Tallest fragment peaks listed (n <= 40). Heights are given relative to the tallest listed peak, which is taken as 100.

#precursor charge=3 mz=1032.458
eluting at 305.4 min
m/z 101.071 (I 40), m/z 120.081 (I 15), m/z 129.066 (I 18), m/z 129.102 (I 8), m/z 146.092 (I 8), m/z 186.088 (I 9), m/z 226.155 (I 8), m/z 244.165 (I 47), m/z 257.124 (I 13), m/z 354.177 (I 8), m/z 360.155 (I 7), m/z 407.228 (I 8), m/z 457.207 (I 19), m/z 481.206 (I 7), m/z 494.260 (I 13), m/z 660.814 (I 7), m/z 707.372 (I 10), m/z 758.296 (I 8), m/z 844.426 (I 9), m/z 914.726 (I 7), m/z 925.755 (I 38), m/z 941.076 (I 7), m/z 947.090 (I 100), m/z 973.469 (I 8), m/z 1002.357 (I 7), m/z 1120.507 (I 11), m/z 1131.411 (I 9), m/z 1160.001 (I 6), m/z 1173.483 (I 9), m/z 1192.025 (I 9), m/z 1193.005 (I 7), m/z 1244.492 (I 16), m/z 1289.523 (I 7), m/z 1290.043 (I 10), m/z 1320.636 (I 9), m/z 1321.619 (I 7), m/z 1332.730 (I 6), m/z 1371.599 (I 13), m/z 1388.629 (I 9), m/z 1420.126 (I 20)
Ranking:
#1 AGQPPFDGEDEDELFQSIM(ox)EHNVSYPK (prob. 90%)
Modified residues: oxidation on M19 | Calculated mass: 3094.3502 Da | Explained intensity: 71% | Source protein: Protein kinase C alpha type (PRKCA, P17252) | Residues: 533-559 | Precursor neutral mass: 3094.352 Da | Stretches of unproven order: A1-G2, P5-D7, G8-Q16, S17-I18, N22-V23, P26-K27
Peak identities: 244.17 y2+; 407.23 y3+; 494.26 y4+; 707.37 y6+; 844.43 y7+; 973.47 y8+; 1120.51 y9+; 1320.64 y11+; 660.81 y11++; 1192.03 y20++; 1371.60 y23++; 1420.13 y24++; 947.09 y24+++; 129.07 b2+; 257.12 b3+; 354.18 b4+; 129.10 y1-H2O+; 226.16 y2-H2O+; 101.07 a2+; 186.09 internal GQ; 360.16 internal PFD; 457.21 internal PPFD; 120.08 F immonium

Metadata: Sample source (organism): Homo sapiens. Conditions of this sample: extract: multidrug inhibitor bead kinase enrichment; method: 2 m monolithic silica-C18 column, Q Exactive. Fragmentation was carried out by HCD.